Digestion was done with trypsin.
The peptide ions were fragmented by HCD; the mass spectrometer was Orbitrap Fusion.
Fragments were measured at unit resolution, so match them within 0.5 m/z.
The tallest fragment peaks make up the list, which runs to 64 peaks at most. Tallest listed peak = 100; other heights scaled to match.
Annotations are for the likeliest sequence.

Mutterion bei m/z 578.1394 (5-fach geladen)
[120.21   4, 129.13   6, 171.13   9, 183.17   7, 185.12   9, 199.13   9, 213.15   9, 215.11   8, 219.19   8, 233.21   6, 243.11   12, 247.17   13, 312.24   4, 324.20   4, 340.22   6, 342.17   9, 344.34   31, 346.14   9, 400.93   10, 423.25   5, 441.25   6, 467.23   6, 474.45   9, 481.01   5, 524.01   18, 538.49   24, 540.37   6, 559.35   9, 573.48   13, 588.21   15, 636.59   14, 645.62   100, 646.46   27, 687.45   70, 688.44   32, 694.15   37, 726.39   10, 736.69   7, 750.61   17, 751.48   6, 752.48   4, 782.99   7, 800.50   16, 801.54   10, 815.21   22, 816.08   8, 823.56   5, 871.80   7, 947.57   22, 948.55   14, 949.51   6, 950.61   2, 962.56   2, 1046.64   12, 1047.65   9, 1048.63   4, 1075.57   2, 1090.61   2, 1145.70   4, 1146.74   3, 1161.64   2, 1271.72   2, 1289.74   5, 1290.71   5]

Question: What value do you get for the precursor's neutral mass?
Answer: 2885.661 Da [(m/z − 1.00728) × 5].

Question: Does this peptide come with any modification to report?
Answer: No modifications to list.

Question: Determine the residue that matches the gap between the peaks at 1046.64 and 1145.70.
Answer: The gap is 99.06, which matches valine (V), residue mass 99.07.

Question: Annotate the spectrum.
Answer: 687.45 = y6+, 344.34 = y6++, 800.50 = y7+ +L, 400.93 = y7++, 947.57 = y8+ +F, 474.45 = y8++, 1046.64 = y9+ +V, 524.01 = y9++, 1145.70 = y10+ +V, 441.25 = b4+, 540.37 = b5+ +V, 823.56 = b8+ +VIA, 481.01 = b9++ +H, 1075.57 = b10+ +D, 538.49 = b10++, 588.21 = b11++ +V, 1289.74 = b12+ +D, 645.62 = b12++, 694.15 = b13++ +P, 750.61 = b14++ +I, 815.21 = b15++ +E, 871.80 = b16++ +L, 129.13 = y1-H2O+, 183.17 = b2-NH3+, 423.25 = b4-H2O+, 1271.72 = b12-H2O+, 573.48 = y10++ or y5-NH3+, 120.21 = imm. F, 688.44 = y6+ isotope, 801.54 = y7+ isotope, 948.55 = y8+ isotope, 1047.65 = y9+ isotope, 1290.71 = b12+ isotope

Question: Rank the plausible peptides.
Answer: KAQLVVIAHDVDPIELVVFLPALCRK (confidence 0.99)